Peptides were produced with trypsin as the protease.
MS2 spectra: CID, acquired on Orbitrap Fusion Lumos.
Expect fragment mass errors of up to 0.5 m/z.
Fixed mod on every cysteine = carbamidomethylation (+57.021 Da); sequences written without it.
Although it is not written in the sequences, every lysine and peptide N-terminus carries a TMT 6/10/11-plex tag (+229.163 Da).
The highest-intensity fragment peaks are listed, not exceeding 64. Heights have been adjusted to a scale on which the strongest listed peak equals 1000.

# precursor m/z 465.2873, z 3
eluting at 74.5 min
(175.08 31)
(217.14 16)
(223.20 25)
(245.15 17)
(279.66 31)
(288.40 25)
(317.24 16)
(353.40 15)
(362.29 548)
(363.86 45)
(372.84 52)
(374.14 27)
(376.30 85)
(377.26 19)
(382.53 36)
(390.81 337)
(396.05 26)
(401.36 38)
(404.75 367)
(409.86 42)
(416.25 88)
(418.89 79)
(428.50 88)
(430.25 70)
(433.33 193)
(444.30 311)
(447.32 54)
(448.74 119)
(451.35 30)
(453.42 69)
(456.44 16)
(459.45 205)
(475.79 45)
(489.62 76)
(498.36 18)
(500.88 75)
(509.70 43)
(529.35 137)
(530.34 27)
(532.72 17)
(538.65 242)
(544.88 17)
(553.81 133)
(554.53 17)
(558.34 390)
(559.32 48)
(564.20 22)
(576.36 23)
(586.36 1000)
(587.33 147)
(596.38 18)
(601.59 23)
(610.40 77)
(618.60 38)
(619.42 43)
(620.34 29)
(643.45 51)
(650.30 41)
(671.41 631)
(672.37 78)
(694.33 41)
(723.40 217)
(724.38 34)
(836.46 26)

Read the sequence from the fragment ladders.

Charge 3+ and m/z 465.2873 put the neutral mass of the precursor at 1392.840 Da.

For the y series, read from the C-terminus and start from water plus a proton (19.018):
y1 175.08: +156.06 = R
y3 416.25: +241.17 = a gap that fits L/I + Q (order open)
y4 529.35: +113.10 = L/I
y5 586.36: +57.01 = G
y6 723.40: +137.04 = H
y7 836.46: +113.06 = L/I
The last y ion falls 557.39 short of MH+, which corresponds to residues left unassigned

b series, N-terminal residue first, counted from a proton (1.007):
b1 317.24: +316.23 = S with the terminal +229.16
b2 430.25: +113.01 = L/I
b3 558.34: +128.09 = Q
b4 671.41: +113.07 = L/I

Reading, N- to C-terminus: SLQLHGL<gap 241.17>R (unresolved stretches are given as masses). Any L could be I.

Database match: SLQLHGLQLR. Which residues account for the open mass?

QL weighs 241.143, for the gap of 241.17.
The whole peptide comes to 1392.840 Da, against 1392.840 measured.

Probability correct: 0.99
Peaks accounted for: 175.08 y1, 317.24 b1, 362.29 y6++, 404.75 b5++, 416.25 y3, 418.89 y7++, 430.25 b2, 433.33 b6++, 459.45 precursor-H2O+++, 529.35 y4, 553.81 b8++, 558.34 b3, 559.32 b3 13C, 586.36 y5, 587.33 y5 13C, 610.40 b9++, 643.45 a4, 671.41 b4, 672.37 b4 13C, 723.40 y6, 724.38 y6 13C, 836.46 y7